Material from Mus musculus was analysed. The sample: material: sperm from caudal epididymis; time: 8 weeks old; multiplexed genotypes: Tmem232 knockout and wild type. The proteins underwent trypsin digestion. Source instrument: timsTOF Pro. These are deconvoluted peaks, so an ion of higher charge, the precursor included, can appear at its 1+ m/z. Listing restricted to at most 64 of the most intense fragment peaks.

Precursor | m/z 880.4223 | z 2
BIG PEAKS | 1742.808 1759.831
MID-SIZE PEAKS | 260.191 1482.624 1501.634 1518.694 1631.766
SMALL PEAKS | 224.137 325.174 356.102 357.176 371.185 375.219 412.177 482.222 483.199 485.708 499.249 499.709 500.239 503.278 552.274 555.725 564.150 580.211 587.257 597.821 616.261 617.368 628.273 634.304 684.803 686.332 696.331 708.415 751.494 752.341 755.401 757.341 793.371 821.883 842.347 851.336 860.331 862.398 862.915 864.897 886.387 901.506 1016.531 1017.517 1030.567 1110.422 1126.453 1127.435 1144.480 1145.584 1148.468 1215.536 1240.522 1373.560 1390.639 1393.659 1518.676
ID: QIEEDEDREIQDIK
Confidence: 99%
Mods: none
Chemical formula: C72H118N20O31
Error: +1.6 ppm
Intensity explained: 50%
Bond coverage: 9 of 13
Protein match: Cilia- and flagella-associated protein 57 (Cfap57, Q9D180)
Location: 861-874
Order taken from the database: R8-E9, D12-K14
Fragment matches: 224.14: b2-H2O, 375.22: y3, 482.22: b4-H2O, 483.20: b4-NH3, 499.71: b8-NH3++, 500.24: b4, 503.28: y4, 684.80: b11-NH3++, 686.33: y11-H2O++, 901.51: y7, 1016.53: y8, 1126.45: b9-H2O, 1127.44: b9-NH3, 1144.48: b9, 1145.58: y9, 1240.52: b10-NH3, 1482.62: b12-H2O, 1518.69: y12, 1631.77: y13, 1759.83: parent